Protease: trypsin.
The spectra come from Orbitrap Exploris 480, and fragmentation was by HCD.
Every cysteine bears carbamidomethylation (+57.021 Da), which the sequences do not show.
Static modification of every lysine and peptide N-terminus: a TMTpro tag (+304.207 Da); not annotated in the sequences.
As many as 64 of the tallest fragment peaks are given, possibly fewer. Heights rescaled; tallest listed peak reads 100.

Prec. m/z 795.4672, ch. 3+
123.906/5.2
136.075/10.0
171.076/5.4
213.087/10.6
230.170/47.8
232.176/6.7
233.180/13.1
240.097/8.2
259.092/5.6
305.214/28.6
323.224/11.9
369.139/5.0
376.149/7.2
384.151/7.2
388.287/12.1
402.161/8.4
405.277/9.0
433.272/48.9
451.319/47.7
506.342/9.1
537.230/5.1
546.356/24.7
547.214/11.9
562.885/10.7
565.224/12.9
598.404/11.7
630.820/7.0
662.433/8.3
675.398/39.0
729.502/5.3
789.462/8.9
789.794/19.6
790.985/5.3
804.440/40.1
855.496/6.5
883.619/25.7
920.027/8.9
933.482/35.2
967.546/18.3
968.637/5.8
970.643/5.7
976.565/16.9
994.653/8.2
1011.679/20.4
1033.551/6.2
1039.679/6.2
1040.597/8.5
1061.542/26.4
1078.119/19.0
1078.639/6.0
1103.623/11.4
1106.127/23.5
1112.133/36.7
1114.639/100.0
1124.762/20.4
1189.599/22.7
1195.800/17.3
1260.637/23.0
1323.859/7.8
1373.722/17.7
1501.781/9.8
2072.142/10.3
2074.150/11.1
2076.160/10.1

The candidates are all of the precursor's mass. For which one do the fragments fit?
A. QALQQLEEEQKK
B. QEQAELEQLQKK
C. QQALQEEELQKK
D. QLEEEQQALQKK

Chosen: D (QLEEEQQALQKK).

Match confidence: confident, 99%
Fragment ions:
internal EE 259.092
cleaved tag 305.214
a1 405.277
b1 433.272
y1 451.319
y3^2+ 506.342
b2 546.356
y4^2+ 562.885
y5^2+ 598.404
y6^2+ 662.433
b3 675.398
precursor-H2O^3+ 789.462
precursor-NH3^3+ 789.794
y8^2+ 790.985
b4 804.440
y9^2+ 855.496
y2 883.619
y10^2+ 920.027
b5 933.482
b11^2+ 967.546
y11^2+ 976.565
y3-NH3 994.653
y3 1011.679
a6 1033.551
b6 1061.542
y4 1124.762
b7 1189.599
y5 1195.800
b8 1260.637
y6 1323.859
b9 1373.722
b10 1501.781